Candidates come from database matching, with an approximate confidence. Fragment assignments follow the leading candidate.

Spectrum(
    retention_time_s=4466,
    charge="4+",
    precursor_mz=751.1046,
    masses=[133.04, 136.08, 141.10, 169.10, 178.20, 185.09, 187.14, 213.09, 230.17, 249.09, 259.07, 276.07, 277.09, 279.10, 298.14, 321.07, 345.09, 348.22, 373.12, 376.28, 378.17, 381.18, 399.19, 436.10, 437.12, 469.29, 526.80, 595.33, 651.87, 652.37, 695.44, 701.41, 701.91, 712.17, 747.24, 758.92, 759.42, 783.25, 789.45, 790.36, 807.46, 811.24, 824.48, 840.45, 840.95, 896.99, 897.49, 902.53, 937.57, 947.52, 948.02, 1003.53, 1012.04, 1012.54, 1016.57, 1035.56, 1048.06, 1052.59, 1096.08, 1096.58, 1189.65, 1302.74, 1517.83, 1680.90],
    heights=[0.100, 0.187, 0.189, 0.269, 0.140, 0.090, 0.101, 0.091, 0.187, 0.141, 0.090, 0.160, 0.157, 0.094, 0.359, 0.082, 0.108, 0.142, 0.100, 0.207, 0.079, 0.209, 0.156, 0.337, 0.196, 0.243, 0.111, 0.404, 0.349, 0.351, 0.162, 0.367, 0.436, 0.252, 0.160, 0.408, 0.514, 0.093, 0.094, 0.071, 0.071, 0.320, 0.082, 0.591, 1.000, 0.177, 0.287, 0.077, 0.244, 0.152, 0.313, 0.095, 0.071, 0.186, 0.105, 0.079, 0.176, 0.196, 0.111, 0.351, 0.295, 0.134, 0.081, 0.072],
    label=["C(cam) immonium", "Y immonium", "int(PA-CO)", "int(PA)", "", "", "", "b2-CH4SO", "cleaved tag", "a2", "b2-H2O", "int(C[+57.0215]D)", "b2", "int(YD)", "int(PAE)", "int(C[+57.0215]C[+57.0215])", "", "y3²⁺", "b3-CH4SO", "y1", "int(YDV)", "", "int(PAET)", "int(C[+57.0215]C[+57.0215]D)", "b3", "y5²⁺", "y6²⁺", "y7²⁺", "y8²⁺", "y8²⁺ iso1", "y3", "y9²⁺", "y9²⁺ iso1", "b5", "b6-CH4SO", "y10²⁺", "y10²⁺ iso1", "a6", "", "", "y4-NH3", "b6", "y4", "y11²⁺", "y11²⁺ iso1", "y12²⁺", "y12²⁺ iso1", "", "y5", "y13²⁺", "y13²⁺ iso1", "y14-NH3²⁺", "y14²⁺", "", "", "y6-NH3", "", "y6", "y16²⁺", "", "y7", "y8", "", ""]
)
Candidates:
1. M[+15.9949]EC[+57.0215]C[+57.0215]DVPAETLYDVLHDIEYRK[+229.1629], probability 0.99
Modified residues: oxidation on M1, carbamidomethylation on C3, carbamidomethylation on C4 and a TMT 6/10/11-plex tag on K22
Elemental formula: C126[13C]4H202N31[15N]O43S3
Explained intensity: 86%
From protein: START domain-containing protein 10 (Stard10, Q9JMD3)
Location: 72-93
Species: Mus musculus
Precursor neutral mass: 3000.389 Da

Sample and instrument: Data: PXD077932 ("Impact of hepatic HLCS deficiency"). Biological source: Mus musculus. Sample conditions: run type: fraction series; material: liver; genotype: Hlcs floxed; time: 24 h fasted; tmt mix: eGFP-injected control and iCre-injected Hlcs liver knockout; fraction: 18. Digestion: trypsin. Instrument = Orbitrap Fusion Lumos; fragmentation = HCD.